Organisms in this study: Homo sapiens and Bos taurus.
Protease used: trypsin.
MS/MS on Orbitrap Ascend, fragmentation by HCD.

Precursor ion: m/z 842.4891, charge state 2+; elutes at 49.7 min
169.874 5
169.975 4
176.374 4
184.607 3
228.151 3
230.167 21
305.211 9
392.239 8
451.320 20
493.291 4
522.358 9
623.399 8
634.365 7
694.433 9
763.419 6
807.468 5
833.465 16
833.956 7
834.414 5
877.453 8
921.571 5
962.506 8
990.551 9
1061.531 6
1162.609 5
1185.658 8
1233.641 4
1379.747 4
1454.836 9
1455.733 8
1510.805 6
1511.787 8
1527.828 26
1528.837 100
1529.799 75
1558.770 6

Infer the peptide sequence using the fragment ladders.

The 2+ precursor at m/z 842.4891 corresponds to a neutral mass of 1682.964 Da.

y ladder (C-terminus first), start = water + proton (19.018):
y1 451.320: +432.302 = K(+304.21)
y2 522.358: +71.038 = A
y3 623.399: +101.041 = T
y4 694.433: +71.034 = A
y6 921.571: +227.138 = a gap consistent with A + R, or L/I + N, or Q + V
Last y -> MH+ (whole peptide): 762.40 = a gap, not read here

b ions: N-terminus first, starting mass one proton (1.007):
b1 392.239: +391.232 = S with the terminal +304.21
b3 634.365: +242.126 = a gap consistent with E + L/I
b4 763.419: +129.054 = E
b5 877.453: +114.034 = N
b6 990.551: +113.098 = L/I

Sequence with mass gaps: (+304.21)-S<gap 242.126>ENLATAK(+304.21). Mass does not tell L from I, so L stands for either.

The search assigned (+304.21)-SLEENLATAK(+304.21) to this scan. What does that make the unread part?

242.126: LE, 242.127 by calculation
Total: 1682.970 Da calculated, 1682.964 Da from the precursor.

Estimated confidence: very strong
What each peak is: [(451.320, "y1"), (522.358, "y2"), (623.399, "y3"), (694.433, "y4"), (921.571, "y6"), (392.239, "b1"), (634.365, "b3"), (763.419, "b4"), (877.453, "b5"), (990.551, "b6"), (1162.609, "b8"), (1233.641, "b9"), (833.465, "precursor-18^2"), (305.211, "cleaved tag")]